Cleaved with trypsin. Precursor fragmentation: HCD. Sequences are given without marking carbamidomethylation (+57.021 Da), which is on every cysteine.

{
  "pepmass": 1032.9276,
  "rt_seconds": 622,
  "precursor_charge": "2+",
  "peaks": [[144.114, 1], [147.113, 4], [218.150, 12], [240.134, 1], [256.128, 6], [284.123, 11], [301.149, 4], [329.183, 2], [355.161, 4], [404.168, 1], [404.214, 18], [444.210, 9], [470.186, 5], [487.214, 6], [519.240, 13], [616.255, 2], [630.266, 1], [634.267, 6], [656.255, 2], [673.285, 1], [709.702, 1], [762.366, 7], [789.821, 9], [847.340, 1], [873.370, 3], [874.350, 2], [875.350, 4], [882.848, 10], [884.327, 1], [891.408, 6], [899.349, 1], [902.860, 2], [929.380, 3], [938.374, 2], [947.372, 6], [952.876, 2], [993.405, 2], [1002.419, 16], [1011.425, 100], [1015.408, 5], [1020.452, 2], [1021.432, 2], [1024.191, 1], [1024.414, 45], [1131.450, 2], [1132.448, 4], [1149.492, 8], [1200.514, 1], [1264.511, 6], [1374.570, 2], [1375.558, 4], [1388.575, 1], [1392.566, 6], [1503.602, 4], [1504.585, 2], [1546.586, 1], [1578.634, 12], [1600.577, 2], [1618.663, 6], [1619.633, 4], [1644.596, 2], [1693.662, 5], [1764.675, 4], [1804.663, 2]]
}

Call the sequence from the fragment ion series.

From precursor m/z 1032.9276 and charge 2+, the neutral mass comes to 2063.841 Da.

y ions read from the C-terminal end; the starting point is water plus a proton (19.018):
y1 147.113: +128.095 = K
y2 218.150: +71.037 = A
y? 404.214: +186.064 = possibly W, or A + D, or E + G (order not shown)
y? 519.240: +115.026 = D
y? 634.267: +115.027 = D
y? 762.366: +128.099 = K
y? 891.408: +129.042 = E
y? 1020.452: +129.044 = E
y? 1149.492: +129.040 = E
y? 1264.511: +115.019 = D
y? 1392.566: +128.055 = Q
y? 1578.634: +186.068 = possibly W, or A + D, or E + G (order not shown)
y? 1693.662: +115.028 = D
Taking the last y ion from MH+ leaves 371.19 = a stretch of undetermined residues

b series from the N-terminal end, starting value H+ (1.007):
b2 301.149: +300.142 = possibly H + Y, or N + W (order not shown)
b? 487.214: +186.065 = possibly W, or A + D, or E + G (order not shown)
b? 673.285: +186.071 = possibly W, or A + D, or E + G (order not shown)

From b 301.149, y 1693.662 and the neutral mass: 71.04 = A

Combined: [300.142 Da]AD[186.071 Da]QDEEEKDD[186.064 Da]AK. These steps give only the mass of each gap.

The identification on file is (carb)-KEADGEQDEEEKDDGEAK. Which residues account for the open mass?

(carb)-KE weighs 300.143, for the gap of 300.142.
GE weighs 186.064, for the gap of 186.071.
GE weighs 186.064, for the gap of 186.064.
Peptide mass: 2063.840 Da (calculated).

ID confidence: confident
Annotation: 1024.414: p-NH3++, 404.214: y4, 1002.419: y9-H2O, 519.240: y5, 1578.634: y14, 218.150: y2, 284.123: b2-NH3, 882.848: y16++, 789.821: y14++, 1149.492: y10, 762.366: y7, 947.372: y17++, 891.408: y8, 634.267: y6, 1264.511: y11, 487.214: b4, 1392.566: y12, 1693.662: y15, 470.186: b4-NH3, 1764.675: y16, 1375.558: y12-NH3, 147.113: y1, 1503.602: y13-H2O, 355.161: b3-NH3, 301.149: b2, 1132.448: y10-NH3, 874.350: y16-NH3++, 1644.596: b14-NH3, 938.374: y17-H2O++, 616.255: y6-H2O, 1020.452: y9, 656.255: b6-NH3, 1374.570: y12-H2O, 329.183: y3-H2O, 1504.585: y13-NH3, 144.114: a1, 847.340: y15++, 899.349: b8-NH3, 1546.586: b13, 673.285: b6